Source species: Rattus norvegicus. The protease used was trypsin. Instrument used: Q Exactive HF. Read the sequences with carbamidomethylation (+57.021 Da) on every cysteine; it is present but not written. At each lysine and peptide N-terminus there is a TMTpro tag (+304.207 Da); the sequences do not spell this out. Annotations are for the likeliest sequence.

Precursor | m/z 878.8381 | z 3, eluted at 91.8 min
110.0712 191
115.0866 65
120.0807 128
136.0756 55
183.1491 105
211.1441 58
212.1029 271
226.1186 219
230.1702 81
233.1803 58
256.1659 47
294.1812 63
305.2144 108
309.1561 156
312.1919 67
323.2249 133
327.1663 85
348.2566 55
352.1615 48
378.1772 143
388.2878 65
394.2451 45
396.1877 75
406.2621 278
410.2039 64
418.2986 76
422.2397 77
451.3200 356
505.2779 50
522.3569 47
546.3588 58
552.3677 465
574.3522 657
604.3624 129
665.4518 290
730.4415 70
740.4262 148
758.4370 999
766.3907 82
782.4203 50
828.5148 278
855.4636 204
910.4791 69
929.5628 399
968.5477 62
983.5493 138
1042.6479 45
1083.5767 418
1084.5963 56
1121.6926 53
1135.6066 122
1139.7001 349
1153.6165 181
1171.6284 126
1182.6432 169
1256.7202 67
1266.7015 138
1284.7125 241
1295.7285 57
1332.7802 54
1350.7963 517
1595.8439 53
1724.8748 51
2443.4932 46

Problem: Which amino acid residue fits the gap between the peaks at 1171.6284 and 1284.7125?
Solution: The two peaks differ by 113.0841; this matches leucine or isoleucine (L/I), residue mass 113.0841.

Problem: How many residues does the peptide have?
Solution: The peptide has 19 residues.

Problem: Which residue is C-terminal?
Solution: Lysine (K).

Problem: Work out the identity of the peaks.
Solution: 451.3200 (y1 +K) | 552.3677 (y2 +T) | 665.4518 (y3 +L) | 828.5148 (y4 +Y) | 929.5628 (y5 +T) | 1042.6479 (y6 +I) | 1139.7001 (y7 +P) | 1350.7963 (y9 +PN) | 406.2621 (b1 +T) | 574.3522 (b3 +PA) | 758.4370 (b5 +PS) | 983.5493 (b7 +PQ) | 1084.5963 (b8 +T) | 1171.6284 (b9 +S) | 1284.7125 (b10 +I) | 1121.6926 (y7-H2O) | 1332.7802 (y9-H2O) | 740.4262 (b5-H2O) | 1153.6165 (b9-H2O) | 1266.7015 (b10-H2O) | 546.3588 (a3) | 730.4415 (a5) | 1256.7202 (a10) | 183.1491 (int. IP-CO) | 211.1441 (int. IP) | 212.1029 (int. PN) | 226.1186 (int. PQ) | 294.1812 (int. PIT-H2O) | 309.1561 (int. PNP) | 312.1919 (int. PIT) | 327.1663 (int. PQT) | 410.2039 (int. PSPQ) | 422.2397 (int. IPNP) | 136.0756 (immonium Y) | 305.2144 (intact tag)

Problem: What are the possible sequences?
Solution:
* TPAPSPQTSIPNPITYLTK (99%)

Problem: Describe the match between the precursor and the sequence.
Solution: Error in ppm: 0.0 (calculated m/z 878.8381).

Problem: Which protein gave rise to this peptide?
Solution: NADH dehydrogenase [ubiquinone] 1 beta subcomplex subunit 10 (Ndufb10, A6HCX0), residues 17 to 35.